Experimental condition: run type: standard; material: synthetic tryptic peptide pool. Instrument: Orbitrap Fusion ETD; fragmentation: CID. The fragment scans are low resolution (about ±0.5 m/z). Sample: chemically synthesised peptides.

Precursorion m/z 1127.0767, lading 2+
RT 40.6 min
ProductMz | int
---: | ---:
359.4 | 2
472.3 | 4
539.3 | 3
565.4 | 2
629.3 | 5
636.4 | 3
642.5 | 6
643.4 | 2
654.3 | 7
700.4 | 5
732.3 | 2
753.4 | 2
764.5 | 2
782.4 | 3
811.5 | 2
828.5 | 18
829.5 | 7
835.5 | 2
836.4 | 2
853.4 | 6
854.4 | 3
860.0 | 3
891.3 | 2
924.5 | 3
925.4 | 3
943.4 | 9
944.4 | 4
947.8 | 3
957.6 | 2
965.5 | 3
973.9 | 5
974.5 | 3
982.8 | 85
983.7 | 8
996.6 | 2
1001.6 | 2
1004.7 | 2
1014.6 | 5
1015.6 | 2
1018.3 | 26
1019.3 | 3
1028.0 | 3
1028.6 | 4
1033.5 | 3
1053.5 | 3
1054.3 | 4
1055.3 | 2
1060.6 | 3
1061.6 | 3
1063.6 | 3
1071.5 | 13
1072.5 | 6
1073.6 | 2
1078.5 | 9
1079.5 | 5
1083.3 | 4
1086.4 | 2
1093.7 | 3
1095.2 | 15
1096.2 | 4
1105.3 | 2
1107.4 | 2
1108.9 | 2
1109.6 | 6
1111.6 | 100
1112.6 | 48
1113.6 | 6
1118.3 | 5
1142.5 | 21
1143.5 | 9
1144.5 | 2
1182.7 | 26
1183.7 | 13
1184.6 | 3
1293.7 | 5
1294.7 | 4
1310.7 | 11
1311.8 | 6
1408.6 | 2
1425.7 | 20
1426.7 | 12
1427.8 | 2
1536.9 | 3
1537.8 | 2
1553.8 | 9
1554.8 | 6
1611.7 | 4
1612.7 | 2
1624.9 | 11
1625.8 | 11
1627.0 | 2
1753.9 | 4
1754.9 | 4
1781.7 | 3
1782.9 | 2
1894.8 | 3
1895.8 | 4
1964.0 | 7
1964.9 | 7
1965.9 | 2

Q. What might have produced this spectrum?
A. M[Oxidation]AAPLEAQDQAPGEGEGLLIVK (99%)

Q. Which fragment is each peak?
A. 359.4 y3+, 642.5 y6+, 828.5 y8+, 957.6 y9+, 1014.6 y10+, 1111.6 y11+, 1182.7 y12+, 1310.7 y13+, 1553.8 y15+, 1624.9 y16+, 1753.9 y17+, 1964.0 y19+, 982.8 y19++, 1018.3 y20++, 629.3 b6+, 700.4 b7+, 943.4 b9+, 1071.5 b10+, 1142.5 b11+, 1611.7 b16+, 1781.7 b18+, 1894.8 b19+, 1093.7 y11-H2O+, 1293.7 y13-NH3+, 1536.9 y15-NH3+, 925.4 b9-H2O+, 1053.5 b10-H2O+, 1408.6 b14-NH3+, 1425.7 b14+ or y14+, 643.4 y6+ M+1, 829.5 y8+ M+1, 944.4 b9+ M+1, 1015.6 y10+ M+1, 1072.5 b10+ M+1, 1112.6 y11+ M+1, 1143.5 b11+ M+1, 1183.7 y12+ M+1, 1294.7 y13-NH3+ M+1, 1311.8 y13+ M+1, 1537.8 y15-NH3+ M+1, 1554.8 y15+ M+1, 1612.7 b16+ M+1, 1625.8 y16+ M+1, 1754.9 y17+ M+1, 1782.9 b18+ M+1, 1895.8 b19+ M+1, 1964.9 y19+ M+1

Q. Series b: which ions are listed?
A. b6, b7, b9, b10, b11, b16, b18 and b19.

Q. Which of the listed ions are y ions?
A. y3, y6, y8, y9, y10, y11, y12, y13, y15, y16, y17, y19 and y20.

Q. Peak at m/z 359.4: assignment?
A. You are looking at y3+ at m/z 359.4, which corresponds to the last 3 residues (IVK), charge 1+.